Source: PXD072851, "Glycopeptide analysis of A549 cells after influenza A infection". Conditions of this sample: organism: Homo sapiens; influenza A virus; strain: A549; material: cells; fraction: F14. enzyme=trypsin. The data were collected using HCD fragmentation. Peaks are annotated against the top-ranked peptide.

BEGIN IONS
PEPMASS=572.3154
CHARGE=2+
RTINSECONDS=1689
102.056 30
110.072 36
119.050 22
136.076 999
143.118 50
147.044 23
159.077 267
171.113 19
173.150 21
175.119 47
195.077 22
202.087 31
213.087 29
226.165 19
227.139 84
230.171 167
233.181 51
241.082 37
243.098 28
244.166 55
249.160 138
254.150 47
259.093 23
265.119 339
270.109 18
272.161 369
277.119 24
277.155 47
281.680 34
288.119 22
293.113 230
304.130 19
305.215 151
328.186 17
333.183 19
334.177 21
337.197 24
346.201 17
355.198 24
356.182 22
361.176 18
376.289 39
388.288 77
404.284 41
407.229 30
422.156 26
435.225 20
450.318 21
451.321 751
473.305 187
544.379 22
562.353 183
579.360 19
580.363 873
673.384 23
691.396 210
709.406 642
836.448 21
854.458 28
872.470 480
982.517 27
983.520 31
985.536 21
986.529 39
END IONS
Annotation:
451.321  y1 +K(+304.21)
580.363  y2 +E
709.406  y3 +E
872.470  y4 +Y
159.077  b2 +TG
272.161  b3 +I
435.225  b4 +Y
562.353  y2-H2O
691.396  y3-H2O
854.458  y4-H2O
254.150  b3-H2O
244.166  a3
407.229  a4
143.118  internal-GI-CO
171.113  internal-GI
241.082  internal-EE-H2O
249.160  internal-IY-CO
259.093  internal-EE
265.119  internal-YE-CO
277.155  internal-IY
293.113  internal-YE
334.177  internal-GIY
422.156  internal-YEE
102.056  imm(E)
136.076  imm(Y)
305.215  whole tag
Best match: TGIYEEK(+304.21) (95%)
Elemental formula: C45[13C]7H83N9[15N]2O17
Bonds covered: 5 of 6
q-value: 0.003
Protein match: Calnexin (CANX, P27824)
Position in protein: 211-217
Protein's organism: Homo sapiens
Observed mass: 1142.616 Da
Stretches of unproven order: T1-G2